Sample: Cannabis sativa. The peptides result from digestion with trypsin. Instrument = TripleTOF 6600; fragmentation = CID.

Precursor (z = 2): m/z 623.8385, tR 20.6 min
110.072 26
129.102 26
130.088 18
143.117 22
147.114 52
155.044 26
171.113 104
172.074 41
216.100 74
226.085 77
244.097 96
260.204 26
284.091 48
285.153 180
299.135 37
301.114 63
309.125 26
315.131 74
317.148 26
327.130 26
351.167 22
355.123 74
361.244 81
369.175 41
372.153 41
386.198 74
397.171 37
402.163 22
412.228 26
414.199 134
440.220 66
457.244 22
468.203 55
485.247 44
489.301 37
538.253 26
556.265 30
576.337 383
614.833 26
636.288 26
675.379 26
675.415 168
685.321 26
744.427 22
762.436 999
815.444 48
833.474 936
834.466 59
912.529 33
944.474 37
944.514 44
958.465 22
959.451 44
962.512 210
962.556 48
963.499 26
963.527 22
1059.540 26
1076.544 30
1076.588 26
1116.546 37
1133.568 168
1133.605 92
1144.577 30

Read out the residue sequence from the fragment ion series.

For precursor m/z 623.8385 and charge 2+: neutral mass 1245.662 Da.

From a start of water plus a proton (19.018), the y ions read from the C-terminal end:
y1 147.114: +128.096 = K
y3 361.244: +214.130 = tentatively L/I + T, order unknown
y4 489.301: +128.057 = Q
y5 576.337: +87.036 = S
y6 675.415: +99.078 = V
y7 762.436: +87.021 = S
y8 833.474: +71.038 = A
y9 962.512: +129.038 = E
y10 1076.544: +114.032 = N
y11 1133.568: +57.024 = G
From the final y ion to the full peptide (MH+): 113.10 = L/I

Start at 1.007 (a proton) and follow the b series from the N-terminus:
b2 171.113: +170.106 = tentatively A + V, or G + L/I, order unknown
b3 285.153: +114.040 = N
b4 414.199: +129.046 = E

Putting the steps together: LGNEASVSQ[214.130]K. This is not a full sequence. I and L are not distinguished.

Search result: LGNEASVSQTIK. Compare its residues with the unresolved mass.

Gap 214.130 -> TI (214.132)
Its calculated mass is 1245.656 Da, and the precursor gives 1245.662.

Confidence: confident, 99%
Matched peaks:
147.114 y1 +K
361.244 y3 +TI
489.301 y4 +Q
576.337 y5 +S
675.415 y6 +V
762.436 y7 +S
833.474 y8 +A
962.512 y9 +E
1076.544 y10 +N
1133.568 y11 +G
171.113 b2 +LG
285.153 b3 +N
414.199 b4 +E
129.102 y1-H2O
130.088 y1-NH3
744.427 y7-H2O
944.514 y9-H2O
1059.540 y10-NH3
1116.546 y11-NH3
397.171 b4-NH3
468.203 b5-NH3
143.117 a2
614.833 p-H2O++
299.135 internal SQT-H2O
301.114 internal GNE
315.131 internal NEA
317.148 internal SQT
372.153 internal GNEA
402.163 internal NEAS